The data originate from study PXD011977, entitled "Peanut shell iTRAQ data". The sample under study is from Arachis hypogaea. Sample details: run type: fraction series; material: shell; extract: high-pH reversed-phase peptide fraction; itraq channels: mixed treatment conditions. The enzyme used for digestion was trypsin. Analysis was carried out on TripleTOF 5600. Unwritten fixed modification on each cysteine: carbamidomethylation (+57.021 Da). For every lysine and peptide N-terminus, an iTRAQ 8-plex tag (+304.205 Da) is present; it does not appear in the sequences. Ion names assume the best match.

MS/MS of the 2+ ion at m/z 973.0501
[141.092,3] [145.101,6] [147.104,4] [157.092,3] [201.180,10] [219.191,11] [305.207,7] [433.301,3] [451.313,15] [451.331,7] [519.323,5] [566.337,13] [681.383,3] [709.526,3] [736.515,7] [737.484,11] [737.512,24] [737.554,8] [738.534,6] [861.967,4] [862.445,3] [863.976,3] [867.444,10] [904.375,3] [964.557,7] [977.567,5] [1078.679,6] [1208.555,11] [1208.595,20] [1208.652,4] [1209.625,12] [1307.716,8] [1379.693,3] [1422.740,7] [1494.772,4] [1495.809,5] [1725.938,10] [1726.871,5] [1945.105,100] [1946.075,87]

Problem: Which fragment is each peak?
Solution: 451.31 -> y1+, 566.34 -> y2+, 681.38 -> y3+, 867.44 -> y4+, 1208.56 -> y7+, 737.51 -> b1+, 1494.77 -> b7+, 433.30 -> y1-H2O+, 709.53 -> a1+

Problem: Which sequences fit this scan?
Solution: KPEDWDDK
Estimated confidence: 98%

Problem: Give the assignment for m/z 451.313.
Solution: m/z 451.313: y1+, the last residue (K), charge 1+.

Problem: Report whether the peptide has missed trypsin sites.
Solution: It has none.

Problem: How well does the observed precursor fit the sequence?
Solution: The m/z should be 973.0433 in theory, so the error is +7.0 ppm.